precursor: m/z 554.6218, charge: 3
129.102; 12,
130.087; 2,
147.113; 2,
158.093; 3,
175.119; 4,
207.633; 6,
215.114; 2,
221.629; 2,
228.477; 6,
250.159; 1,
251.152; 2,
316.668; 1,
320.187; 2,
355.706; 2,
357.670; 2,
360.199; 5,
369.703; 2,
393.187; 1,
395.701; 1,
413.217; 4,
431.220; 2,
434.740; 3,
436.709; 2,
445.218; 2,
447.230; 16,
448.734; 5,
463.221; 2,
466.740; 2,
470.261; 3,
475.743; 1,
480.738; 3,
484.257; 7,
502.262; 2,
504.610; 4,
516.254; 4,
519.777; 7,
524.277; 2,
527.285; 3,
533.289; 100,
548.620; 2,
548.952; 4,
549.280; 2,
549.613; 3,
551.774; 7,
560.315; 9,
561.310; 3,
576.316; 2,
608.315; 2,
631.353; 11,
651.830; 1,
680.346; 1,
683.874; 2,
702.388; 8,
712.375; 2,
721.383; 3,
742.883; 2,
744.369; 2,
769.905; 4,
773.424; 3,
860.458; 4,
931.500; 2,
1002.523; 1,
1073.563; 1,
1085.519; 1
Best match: RREM[Oxidation]AAASAAAISGAGR, confident
Modified residues: oxidation on M4; Intensity explained: 66%; Bond coverage: 13 of 16; From protein: Kinesin-like protein KIF22 (KIF22, Q14807); Protein positions: 11-27; Species: Homo sapiens; Residues whose order the peaks leave open: R1-E3, A15-G16
Interpreted peaks:
- y1-NH3+, 158.093
- y1+, 175.119
- y2-NH3+, 215.114
- b3++, 221.629
- b6-NH3++, 357.670
- y4+, 360.199
- b7-NH3++, 393.187
- b8-NH3++, 436.709
- b8++, 445.218
- y5+, 447.230
- b9++, 480.738
- b10++, 516.254
- precursor-CH4SO+++, 533.289
- precursor-H2O+++, 548.620
- precursor-NH3+++, 548.952
- b11++, 551.774
- y6+, 560.315
- b12++, 608.315
- y7+, 631.353
- b13++, 651.830
- b14++, 680.346
- y8+, 702.388
- b16++, 744.369
- y9+, 773.424
- y10+, 860.458
- y11+, 931.500
- y12+, 1002.523
- y13+, 1073.563
- b11-NH3+, 1085.519

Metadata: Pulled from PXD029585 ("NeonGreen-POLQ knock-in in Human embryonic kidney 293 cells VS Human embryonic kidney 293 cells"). The biological source of the sample is Homo sapiens. Recorded for this sample: strain: HEK-293T; material: nuclear extract; extract: mNeonGreen-Trap immunoprecipitation. Protease for the digest: trypsin. Instrument used: Orbitrap Exploris 480. Fragmentation used: HCD.